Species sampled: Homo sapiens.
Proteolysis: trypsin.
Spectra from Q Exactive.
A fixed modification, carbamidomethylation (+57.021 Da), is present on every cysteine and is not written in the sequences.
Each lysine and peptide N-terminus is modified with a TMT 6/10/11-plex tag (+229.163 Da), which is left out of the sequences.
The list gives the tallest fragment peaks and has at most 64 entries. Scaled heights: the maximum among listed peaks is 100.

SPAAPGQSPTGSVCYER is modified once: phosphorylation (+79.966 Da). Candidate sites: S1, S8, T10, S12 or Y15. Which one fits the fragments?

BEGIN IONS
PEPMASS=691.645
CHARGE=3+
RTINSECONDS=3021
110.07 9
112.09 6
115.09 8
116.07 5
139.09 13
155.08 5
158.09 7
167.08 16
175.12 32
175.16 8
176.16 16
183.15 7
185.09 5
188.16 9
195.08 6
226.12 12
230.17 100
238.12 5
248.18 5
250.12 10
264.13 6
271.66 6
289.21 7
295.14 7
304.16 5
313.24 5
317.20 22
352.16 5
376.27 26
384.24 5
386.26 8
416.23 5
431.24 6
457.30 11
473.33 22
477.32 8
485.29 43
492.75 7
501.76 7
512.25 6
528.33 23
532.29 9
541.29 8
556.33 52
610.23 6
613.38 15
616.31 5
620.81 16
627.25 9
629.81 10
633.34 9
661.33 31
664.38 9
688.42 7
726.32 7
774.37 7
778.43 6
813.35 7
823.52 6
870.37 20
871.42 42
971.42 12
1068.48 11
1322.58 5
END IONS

The observation of y(8) at 971.42 and y(9) at 1068.48 is consistent with S8 and inconsistent with T10. There is a fit between y(6) at 813.35, y(8) at 971.42 and y(9) at 1068.48 and S8, and none between y(6) at 813.35, y(8) at 971.42 and y(9) at 1068.48 and S12. Ion evidence (b(1) at 317.20, b(3) at 485.29 and b(4) at 556.33) fits S8, not S1. S8 is the modified position, so the peptide reads SPAAPGQS(ph)PTGSVCYER.

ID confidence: very strong
Annotated peaks:
- 230.17: whole tag
- 556.33: b(4)
- 485.29: b(3)
- 175.12: y(1)
- 528.33: a(4)
- 317.20: b(1)
- 870.37: y(7)
- 971.42: y(8)
- 226.12: int APG
- 1068.48: y(9)
- 457.30: a(3)
- 627.25: y(4)
- 386.26: a(2)
- 158.09: y(1)-NH3
- 289.21: a(1)
- 726.32: y(5)
- 813.35: y(6)
- 112.09: imm. R-NH3
- 610.23: y(4)-NH3
- 1322.58: y(12)-H3PO4
- 304.16: y(2)